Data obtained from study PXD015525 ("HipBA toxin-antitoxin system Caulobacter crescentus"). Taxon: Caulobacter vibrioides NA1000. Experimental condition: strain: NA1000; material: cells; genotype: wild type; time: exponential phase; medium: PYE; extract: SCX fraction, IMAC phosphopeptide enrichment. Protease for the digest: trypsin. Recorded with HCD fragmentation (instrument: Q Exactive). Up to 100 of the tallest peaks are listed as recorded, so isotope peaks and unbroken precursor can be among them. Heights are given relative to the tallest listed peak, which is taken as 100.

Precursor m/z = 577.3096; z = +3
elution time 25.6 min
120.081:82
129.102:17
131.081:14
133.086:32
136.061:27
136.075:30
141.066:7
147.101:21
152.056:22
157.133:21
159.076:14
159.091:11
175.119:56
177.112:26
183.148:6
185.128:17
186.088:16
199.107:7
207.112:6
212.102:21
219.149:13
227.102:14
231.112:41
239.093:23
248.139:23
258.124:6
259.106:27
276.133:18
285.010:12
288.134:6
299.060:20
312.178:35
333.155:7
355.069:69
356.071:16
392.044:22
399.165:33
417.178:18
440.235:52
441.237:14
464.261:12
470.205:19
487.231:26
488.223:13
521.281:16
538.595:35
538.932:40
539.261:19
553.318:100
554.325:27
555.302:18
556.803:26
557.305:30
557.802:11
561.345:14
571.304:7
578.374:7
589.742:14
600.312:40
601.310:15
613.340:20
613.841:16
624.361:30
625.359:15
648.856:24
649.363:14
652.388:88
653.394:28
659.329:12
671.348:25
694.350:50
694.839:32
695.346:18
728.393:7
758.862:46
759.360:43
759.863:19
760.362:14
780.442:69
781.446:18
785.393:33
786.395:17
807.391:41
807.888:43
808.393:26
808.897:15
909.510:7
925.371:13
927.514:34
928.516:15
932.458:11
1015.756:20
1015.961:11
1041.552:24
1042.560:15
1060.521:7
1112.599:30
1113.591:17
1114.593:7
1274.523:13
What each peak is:
553.32,y4
652.39,y5
120.08,imm(F)
780.44,y6
175.12,y1
440.24,y3
600.31,b6-H2O
312.18,y2
927.51,y7
785.39,b8-H2O
1112.60,y9
557.31,y9 2+ 13C
653.39,y5 13C
554.33,y4 13C
259.11,b2-NH3
487.23,b5-H2O
556.80,y9 2+
671.35,b7-H2O
648.86,y11 2+
1041.55,y8
248.14,a2
157.13,int AI-CO
613.34,y10 2+
781.45,y6 13C
417.18,b4-NH3
276.13,b2
786.40,b8-H2O 13C
185.13,int AI
613.84,y10 2+ 13C
521.28,y8 2+
186.09,int AN
1042.56,y8 13C
928.52,y7 13C
601.31,b6-H2O 13C
131.08,int GT-CO
159.08,int GT
649.36,y11 2+ 13C
441.24,y3 13C
464.26,y7 2+
932.46,b9-H2O
557.80,y9 2+ 13C2
141.07,int GT-H2O
333.16,b3
1060.52,b10-H2O
571.30,prec-H2O 3+
258.12,b2-H2O
What it could be:
- QFGTAIANFQVLQHR: 0.99
Molecular formula: C78H120N24O21 | Matched intensity: 51% | Cleavages seen: 13 of 14 | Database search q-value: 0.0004 | Protein: Acyl-CoA dehydrogenase, short-chain specific (CCNA_01369, A0A0H3C7X5) | Position in protein: 266-280 | Taxon: Caulobacter vibrioides | Order not shown by the fragments: Q1-F2